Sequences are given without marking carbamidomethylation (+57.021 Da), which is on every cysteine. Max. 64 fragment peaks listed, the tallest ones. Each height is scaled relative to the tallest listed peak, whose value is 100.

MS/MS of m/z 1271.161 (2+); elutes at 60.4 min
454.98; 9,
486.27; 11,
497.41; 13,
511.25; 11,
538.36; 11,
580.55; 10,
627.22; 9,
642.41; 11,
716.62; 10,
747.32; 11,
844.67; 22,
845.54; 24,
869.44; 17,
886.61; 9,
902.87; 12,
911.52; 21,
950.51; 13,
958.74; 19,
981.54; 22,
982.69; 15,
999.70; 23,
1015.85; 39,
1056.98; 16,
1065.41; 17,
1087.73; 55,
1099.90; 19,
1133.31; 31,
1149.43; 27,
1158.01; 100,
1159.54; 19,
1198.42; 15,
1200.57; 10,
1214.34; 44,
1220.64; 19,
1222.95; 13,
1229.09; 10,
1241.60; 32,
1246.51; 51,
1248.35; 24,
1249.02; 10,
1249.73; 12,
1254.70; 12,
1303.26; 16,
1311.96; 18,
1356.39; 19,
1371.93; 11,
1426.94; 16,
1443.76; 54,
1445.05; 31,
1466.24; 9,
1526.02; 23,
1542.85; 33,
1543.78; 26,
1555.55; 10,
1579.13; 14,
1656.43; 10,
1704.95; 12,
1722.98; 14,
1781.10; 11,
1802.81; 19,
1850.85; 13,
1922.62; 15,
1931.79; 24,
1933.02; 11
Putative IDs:
1. INPADVEFIVNELEIEKNVAER 99%
Modified residues: none; Molecular formula: C112H181N29O38; Neutral mass: 2540.307 Da; Stretches of unproven order: I1-N2, P3-D5, V6-E7, N11-E12, K17-R22
Fragment annotation:
716.62 y(6)
845.54 y(7)
958.74 y(8)
1087.73 y(9)
1200.57 y(10)
1443.76 y(12)
1542.85 y(13)
1802.81 y(15)
1015.85 y(17)(2+)
1158.01 y(20)(2+)
511.25 b(5)
886.61 b(8)
999.70 b(9)
869.44 b(8)-NH3
981.54 b(9)-H2O
1543.78 y(13) 13C

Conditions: The biological source of the sample is Arabidopsis thaliana. Leaf proteins extracted in Tris buffer, Strep-Tactin XT affinity purification, biotin elution, SDS-PAGE whole-lane in-gel trypsin digestion; nanoLC C18 60 min gradient, Q Exactive HF data-dependent MS/MS, Proteome Discoverer Sequest HT. The sample: material: leaf; time: 6 weeks after germination; medium: soil, short-day; extract: Strep-Tactin XT affinity pull-down eluate. For digestion, trypsin was used. Instrument and fragmentation method: Q Exactive HF, CID. Fragment m/z values are accurate only to about 0.5.